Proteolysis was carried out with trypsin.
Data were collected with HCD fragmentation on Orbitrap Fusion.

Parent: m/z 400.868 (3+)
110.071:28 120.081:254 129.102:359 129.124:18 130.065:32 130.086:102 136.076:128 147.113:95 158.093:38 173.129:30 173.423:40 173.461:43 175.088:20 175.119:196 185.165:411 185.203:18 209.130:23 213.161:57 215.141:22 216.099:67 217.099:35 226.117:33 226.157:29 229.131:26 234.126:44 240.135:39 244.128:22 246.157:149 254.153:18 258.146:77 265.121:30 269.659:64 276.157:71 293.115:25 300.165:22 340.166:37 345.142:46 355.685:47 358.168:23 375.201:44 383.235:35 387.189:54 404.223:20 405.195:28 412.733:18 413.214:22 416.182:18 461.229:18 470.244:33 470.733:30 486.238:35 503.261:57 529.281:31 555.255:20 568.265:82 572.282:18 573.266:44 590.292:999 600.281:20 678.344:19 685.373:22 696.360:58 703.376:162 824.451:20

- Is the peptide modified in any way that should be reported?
  Negative.

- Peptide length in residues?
  It contains 9 residues.

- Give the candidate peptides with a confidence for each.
  NFDKKYEEK
Confidence: almost certain, 99%

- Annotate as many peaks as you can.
  120.081 immonium F, 129.102 y1-H2O, 130.086 y1-NH3, 136.076 immonium Y, 147.113 y1, 234.126 a2, 258.146 y2-H2O, 276.157 y2, 340.166 y5-NH3++, 387.189 y3-H2O, 404.223 y6-NH3++, 405.195 y3, 412.733 y6++, 461.229 y7-H2O++, 470.244 y7++, 568.265 y4, 678.344 y5-H2O, 696.360 y5, 824.451 y6

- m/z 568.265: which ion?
  The peak at m/z 568.265 is y4: the last 4 residues (YEEK), charge 1+.

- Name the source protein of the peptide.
  Uncharacterized protein (HMPREF0397_1798, D5RF13), residues 304 to 312.

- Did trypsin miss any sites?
  The chain stayed uncut after K4 and K5, which makes 2.

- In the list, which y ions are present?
  y1, y2, y3, y4, y5, y6 and y7.